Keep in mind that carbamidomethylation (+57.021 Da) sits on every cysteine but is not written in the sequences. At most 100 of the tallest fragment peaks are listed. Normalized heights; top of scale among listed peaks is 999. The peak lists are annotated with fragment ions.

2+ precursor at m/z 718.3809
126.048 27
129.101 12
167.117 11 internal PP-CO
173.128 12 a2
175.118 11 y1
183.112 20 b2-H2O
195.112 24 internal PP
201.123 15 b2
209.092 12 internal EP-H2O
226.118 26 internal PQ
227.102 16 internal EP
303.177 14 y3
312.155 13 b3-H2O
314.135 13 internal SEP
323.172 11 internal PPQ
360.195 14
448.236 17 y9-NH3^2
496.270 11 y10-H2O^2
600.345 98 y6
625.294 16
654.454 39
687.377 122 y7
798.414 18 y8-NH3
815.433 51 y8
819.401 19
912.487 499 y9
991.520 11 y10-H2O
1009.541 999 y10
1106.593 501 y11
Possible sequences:
1) LSEPPPQSPTVAGR, probability 99%
Precursor error: +0.4 ppm | Bond coverage: 9 of 13 | Protein match: 15-hydroxyprostaglandin dehydrogenase (g.22184, A0A1B6EI92) | Precursor neutral mass: 1434.747 Da | Specificity: one end was not made by the enzyme

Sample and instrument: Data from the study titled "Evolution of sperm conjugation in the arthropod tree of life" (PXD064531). Conditions of this sample: organism: Cuerna striata; material: spermatostyles (pooled from several males); extract: SDS-PAGE gel slice, in-gel tryptic digest; fraction: gel slice 4. The proteins were cleaved with trypsin. Run on Orbitrap Fusion Lumos.